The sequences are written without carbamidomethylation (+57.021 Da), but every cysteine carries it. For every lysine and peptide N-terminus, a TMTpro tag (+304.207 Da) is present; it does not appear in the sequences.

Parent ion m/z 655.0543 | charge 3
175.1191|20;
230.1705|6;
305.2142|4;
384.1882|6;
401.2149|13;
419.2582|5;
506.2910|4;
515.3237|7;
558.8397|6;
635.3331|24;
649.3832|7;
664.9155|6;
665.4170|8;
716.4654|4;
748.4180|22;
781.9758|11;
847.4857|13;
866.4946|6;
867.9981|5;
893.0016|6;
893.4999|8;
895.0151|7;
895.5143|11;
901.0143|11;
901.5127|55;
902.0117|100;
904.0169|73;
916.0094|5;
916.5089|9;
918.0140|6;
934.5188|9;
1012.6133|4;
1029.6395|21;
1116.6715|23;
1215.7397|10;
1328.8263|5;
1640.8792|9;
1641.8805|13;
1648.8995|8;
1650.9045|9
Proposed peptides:
1) NSELVSPVKPER, 0.99
Formula: C74[13C]14H149N19[15N]4O26
Share of listed intensity explained: 45%
Bond coverage: 8 of 11
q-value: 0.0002
Species: Mus musculus
Observed mass: 1962.141 Da
What each peak is:
* 175.1191 = y(1)
* 305.2142 = cleaved tag
* 384.1882 = y(3)-NH3
* 401.2149 = y(3)
* 419.2582 = b(1)
* 506.2910 = b(2)
* 515.3237 = y(6) 2+
* 558.8397 = y(7) 2+
* 635.3331 = b(3)
* 649.3832 = prec-NH3 3+
* 664.9155 = y(9) 2+
* 665.4170 = y(9) 2+ M+1
* 716.4654 = int SPVK
* 748.4180 = b(4)
* 781.9758 = b(9) 2+
* 847.4857 = b(5)
* 895.0151 = b(11) 2+
* 895.5143 = b(11) 2+ M+1
* 916.5089 = b(6)-H2O
* 934.5188 = b(6)
* 1012.6133 = y(6)-NH3
* 1029.6395 = y(6)
* 1116.6715 = y(7)
* 1215.7397 = y(8)
* 1328.8263 = y(9)

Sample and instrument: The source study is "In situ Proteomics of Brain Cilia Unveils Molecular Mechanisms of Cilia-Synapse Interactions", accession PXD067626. The sample material stems from Mus musculus. Protease for the digest: trypsin. Fragmentation: HCD.